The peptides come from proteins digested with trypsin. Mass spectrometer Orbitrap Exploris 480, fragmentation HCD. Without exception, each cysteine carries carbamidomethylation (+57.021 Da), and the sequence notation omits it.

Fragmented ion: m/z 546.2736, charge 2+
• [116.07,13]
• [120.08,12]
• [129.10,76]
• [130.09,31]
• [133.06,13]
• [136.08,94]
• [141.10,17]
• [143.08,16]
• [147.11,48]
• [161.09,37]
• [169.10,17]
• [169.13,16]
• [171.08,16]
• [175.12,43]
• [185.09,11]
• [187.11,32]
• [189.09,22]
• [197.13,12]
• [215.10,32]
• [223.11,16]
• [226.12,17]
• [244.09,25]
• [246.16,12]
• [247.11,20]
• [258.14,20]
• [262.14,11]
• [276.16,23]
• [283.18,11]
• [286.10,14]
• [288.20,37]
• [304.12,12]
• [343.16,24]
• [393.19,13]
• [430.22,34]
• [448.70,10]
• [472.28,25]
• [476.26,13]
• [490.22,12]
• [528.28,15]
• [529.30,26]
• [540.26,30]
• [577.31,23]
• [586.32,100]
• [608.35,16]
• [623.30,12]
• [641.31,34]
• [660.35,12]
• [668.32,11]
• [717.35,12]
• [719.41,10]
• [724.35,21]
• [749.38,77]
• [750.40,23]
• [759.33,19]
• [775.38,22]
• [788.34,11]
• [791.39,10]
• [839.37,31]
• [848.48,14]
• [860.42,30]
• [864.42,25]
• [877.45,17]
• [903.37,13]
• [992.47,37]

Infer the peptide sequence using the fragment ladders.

The precursor at m/z 546.2736 with charge 2+ has a neutral mass of 1090.533 Da.

From a start of water plus a proton (19.018), the y ions read from the C-terminal end:
y1 147.11: +128.09 = K
y2 276.16: +129.05 = E
y4 472.28: +196.12 = a gap consistent with P + V
y5 529.30: +57.02 = G
y6 586.32: +57.02 = G
y7 749.38: +163.06 = Y
y8 877.45: +128.07 = Q
y9 992.47: +115.02 = D
From the last y ion up to MH+: 99.07 = V

b ladder as read from the N-terminus, with a proton (1.007) as the base:
b2 215.10: +214.09 = a gap consistent with D + V
b3 343.16: +128.06 = Q

Putting the steps together: VDQYGG<gap 196.12>EK. This is not a full sequence.

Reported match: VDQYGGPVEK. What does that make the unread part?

196.12 = PV (calculated 196.121)
Peptide mass: 1090.529 Da (calculated).

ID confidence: confident
Peak annotations:
| m/z | ion |
|---|---|
| 586.32 | y6 |
| 136.08 | Y immonium |
| 749.38 | y7 |
| 129.10 | y1-H2O |
| 147.11 | y1 |
| 992.47 | y9 |
| 430.22 | y8-H2O++ |
| 187.11 | a2 |
| 215.10 | b2 |
| 130.09 | y1-NH3 |
| 860.42 | y8-NH3 |
| 529.30 | y5 |
| 244.09 | int. DQ |
| 472.28 | y4 |
| 343.16 | b3 |
| 276.16 | y2 |
| 258.14 | y2-H2O |
| 877.45 | y8 |
| 169.13 | int. PV-CO |
| 197.13 | int. PV |
Likely co-fragmented peptide: TSDM(+15.99)TFM(+15.99)AR (2+), giving y1 175.12, b2 189.09, y2 246.16, b3 304.12, y3 393.19, y4 540.26, y5 641.31, y6 788.34, y7 903.37